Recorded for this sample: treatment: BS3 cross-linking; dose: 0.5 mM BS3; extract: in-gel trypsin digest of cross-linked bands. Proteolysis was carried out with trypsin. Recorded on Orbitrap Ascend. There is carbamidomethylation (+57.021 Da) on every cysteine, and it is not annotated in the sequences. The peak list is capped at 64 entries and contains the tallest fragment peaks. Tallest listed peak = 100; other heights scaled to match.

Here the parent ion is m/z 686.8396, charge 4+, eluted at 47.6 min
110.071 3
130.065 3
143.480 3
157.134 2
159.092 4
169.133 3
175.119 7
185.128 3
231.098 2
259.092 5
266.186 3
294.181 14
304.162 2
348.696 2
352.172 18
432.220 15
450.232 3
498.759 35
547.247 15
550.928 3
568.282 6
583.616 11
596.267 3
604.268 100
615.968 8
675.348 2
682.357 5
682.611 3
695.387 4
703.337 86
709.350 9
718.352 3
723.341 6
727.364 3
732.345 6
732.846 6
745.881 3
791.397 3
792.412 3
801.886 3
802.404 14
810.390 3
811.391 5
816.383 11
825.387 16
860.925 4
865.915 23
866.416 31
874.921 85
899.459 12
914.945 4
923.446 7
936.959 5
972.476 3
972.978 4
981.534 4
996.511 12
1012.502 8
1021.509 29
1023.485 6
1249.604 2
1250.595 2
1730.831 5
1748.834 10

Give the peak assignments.
175.119 y1; 304.162 y2; 432.220 y3; 547.247 y4; 604.268 y5; 703.337 y6; 352.172 y6^2+; 802.404 y7; 899.459 y8; 450.232 y8^2+; 996.511 y9; 498.759 y9^2+; 259.092 b2; 727.364 b6; 732.345 b13^2+; 825.387 b14^2+; 1748.834 b15; 874.921 b15^2+; 583.616 b15^3+; 923.446 b16^2+; 615.968 b16^3+; 1021.509 b18^2+; 972.476 y17-NH3^2+; 596.267 b5-H2O; 709.350 b6-H2O; 723.341 b13-H2O^2+; 816.383 b14-H2O^2+; 1730.831 b15-H2O; 865.915 b15-H2O^2+; 1012.502 b18-H2O^2+; 231.098 a2; 294.181 int VPP; 110.071 H immonium; 159.092 W immonium; 732.846 b13^2+ isotope; 866.416 b15-H2O^2+ isotope; 972.978 y17-NH3^2+ isotope

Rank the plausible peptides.
EEIQNIGKNDNAHWVPPVVGDQER
Conf.: very strong
Not ruled out: nothing close

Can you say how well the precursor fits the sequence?
Expected m/z 686.8401; deviation -0.8 ppm.

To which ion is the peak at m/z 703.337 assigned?
m/z 703.337 is y6: the last 6 residues (VGDQER), charge 1+.